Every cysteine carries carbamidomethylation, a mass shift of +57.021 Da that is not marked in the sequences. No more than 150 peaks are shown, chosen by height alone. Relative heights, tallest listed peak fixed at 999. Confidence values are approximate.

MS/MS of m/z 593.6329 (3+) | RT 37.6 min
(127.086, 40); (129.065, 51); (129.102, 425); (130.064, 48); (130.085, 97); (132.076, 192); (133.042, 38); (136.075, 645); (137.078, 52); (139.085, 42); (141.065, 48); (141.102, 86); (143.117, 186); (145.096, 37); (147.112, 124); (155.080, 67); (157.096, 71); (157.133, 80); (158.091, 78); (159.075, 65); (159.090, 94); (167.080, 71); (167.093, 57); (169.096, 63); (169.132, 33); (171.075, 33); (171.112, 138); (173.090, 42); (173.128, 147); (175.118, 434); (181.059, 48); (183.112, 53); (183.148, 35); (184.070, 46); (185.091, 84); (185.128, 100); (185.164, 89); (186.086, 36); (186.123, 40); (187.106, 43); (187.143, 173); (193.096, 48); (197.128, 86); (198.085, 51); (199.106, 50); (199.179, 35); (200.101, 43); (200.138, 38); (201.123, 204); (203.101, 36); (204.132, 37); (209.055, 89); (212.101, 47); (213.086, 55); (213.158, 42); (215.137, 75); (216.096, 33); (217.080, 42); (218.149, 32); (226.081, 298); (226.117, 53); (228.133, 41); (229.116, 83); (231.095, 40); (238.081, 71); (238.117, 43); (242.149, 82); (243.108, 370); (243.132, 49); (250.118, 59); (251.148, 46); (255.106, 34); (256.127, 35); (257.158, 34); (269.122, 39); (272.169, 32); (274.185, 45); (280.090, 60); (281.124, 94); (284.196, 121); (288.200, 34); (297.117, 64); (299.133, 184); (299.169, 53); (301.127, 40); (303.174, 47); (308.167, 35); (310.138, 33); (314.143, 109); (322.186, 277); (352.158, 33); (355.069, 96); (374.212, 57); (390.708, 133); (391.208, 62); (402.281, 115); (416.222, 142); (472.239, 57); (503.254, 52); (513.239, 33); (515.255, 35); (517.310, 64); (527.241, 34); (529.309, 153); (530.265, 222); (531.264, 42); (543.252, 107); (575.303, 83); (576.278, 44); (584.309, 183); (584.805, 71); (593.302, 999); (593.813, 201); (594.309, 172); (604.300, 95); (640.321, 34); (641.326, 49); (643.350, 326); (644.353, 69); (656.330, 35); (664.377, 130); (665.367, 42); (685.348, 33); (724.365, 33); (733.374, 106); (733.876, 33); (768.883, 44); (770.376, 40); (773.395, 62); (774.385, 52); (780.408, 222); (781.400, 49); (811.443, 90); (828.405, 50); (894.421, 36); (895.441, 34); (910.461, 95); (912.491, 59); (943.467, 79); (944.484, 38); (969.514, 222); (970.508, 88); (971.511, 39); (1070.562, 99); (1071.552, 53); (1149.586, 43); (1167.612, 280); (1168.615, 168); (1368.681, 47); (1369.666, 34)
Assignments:
  175.12 y1
  402.28 y3
  517.31 y4
  664.38 y5
  811.44 y6
  912.49 y7
  969.51 y8
  1070.56 y9
  1167.61 y10
  584.31 y10(2+)
  641.33 y11(2+)
  1368.68 y12
  733.37 y13(2+)
  768.88 y14(2+)
  243.11 b2
  314.14 b3
  158.09 y1-NH3
  1149.59 y10-H2O
  575.30 y10-H2O(2+)
  724.37 y13-H2O(2+)
  226.08 b2-NH3
  297.12 b3-NH3
  238.12 internal APS-H2O
  256.13 internal APS
  281.12 internal PSN-H2O
  299.13 internal PSN
  584.81 y10(2+) 13C
  733.88 y13(2+) 13C
  1168.62 y10 13C
Candidate: NQAPSNPTGTFFDVKR
Confidence: very strong
Other candidates: none found
Elemental formula: C78H119N23O25 | Theoretical neutral mass: 1777.8747 Da | Error: +1.2 ppm | Share of listed intensity explained: 26% | Backbone bonds with an ion: 13 of 15 | Protein match: Heat shock protein 70 (PTTT1_LOCUS41371, A0A8J9TAQ6) | Residues whose order the peaks leave open: N1-Q2, V14-K15

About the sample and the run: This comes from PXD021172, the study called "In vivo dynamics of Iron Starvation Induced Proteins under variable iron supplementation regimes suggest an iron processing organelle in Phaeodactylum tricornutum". Sample from Phaeodactylum tricornutum. The sample: material: cells. Proteins were cut into peptides with trypsin. Source instrument: Q Exactive Plus.